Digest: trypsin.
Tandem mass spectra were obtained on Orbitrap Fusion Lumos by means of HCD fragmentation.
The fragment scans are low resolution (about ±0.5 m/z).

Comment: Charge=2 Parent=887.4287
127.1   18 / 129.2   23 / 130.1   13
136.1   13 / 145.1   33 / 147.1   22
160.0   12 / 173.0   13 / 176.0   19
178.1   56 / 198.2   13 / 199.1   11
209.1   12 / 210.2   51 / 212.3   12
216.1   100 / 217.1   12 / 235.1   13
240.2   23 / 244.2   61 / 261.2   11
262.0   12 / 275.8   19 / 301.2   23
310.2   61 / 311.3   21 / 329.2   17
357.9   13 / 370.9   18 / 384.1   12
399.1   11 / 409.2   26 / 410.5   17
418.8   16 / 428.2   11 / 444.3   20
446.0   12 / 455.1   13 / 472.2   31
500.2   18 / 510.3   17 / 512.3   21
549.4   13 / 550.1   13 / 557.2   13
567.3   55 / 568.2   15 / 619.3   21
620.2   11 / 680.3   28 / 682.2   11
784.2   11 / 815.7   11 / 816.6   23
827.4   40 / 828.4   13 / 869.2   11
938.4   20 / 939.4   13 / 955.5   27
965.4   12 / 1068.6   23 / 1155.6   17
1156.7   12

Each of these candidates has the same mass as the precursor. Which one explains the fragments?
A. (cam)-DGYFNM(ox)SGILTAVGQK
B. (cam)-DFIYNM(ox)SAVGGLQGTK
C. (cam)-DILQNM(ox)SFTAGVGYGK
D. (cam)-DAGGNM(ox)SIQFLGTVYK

(cam)-DAGGNM(ox)SIQFLGTVYK, listed as D.

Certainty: 0.85
Peaks accounted for:
  216.1 a2
  310.2 y2
  244.2 b2
  567.3 y5
  827.4 y7
  145.1 a1
  472.2 b5
  680.3 y6
  955.5 y8
  409.2 y3
  129.2 y1-H2O
  1068.6 y9
  301.2 b3
  147.1 y1
  619.3 b6
  510.3 y4
  1155.6 y10
  568.2 y5 isotope
  828.4 y7 isotope
  173.0 b1
  136.1 immonium Y
  455.1 b5-NH3
  1156.7 y10 isotope
  620.2 b6 isotope